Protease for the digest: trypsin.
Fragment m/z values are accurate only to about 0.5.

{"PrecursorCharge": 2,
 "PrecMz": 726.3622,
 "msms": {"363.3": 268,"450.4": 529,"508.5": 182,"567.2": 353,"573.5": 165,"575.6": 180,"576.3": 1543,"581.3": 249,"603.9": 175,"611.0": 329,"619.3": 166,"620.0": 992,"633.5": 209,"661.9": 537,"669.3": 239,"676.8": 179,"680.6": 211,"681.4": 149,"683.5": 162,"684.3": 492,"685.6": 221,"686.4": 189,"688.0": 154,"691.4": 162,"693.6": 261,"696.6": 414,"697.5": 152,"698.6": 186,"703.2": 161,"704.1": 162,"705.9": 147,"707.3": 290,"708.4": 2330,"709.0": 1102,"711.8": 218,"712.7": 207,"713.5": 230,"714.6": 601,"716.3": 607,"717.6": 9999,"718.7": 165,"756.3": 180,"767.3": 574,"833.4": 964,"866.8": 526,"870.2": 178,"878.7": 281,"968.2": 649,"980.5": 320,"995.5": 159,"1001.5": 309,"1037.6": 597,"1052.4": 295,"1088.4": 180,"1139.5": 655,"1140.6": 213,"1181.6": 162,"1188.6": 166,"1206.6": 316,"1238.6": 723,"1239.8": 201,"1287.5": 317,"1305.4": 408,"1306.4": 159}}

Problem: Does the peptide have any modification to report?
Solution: None.

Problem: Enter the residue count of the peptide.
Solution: Its length is 13 residues.

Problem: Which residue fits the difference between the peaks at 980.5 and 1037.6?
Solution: The gap is 57.1, which matches glycine (G), residue mass 57.0.

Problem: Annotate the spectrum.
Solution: 833.4: y7 | 980.5: y8 +F | 1037.6: y9 +G | 576.3: y10(2+) +L | 633.5: y11(2+) +D | 661.9: y12(2+) +G | 1206.6: b11 | 1287.5: b12-H2O | 717.6: prec-H2O(2+)

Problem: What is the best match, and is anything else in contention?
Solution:
1) EGDLGFHTSYVVK: 99%

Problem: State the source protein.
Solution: Cytochrome c oxidase subunit 3 (cox3, A0A516EZF5, Bathymodiolus thermophilus), residues 62 to 74; the same sequence is also encoded elsewhere (other genes: 1).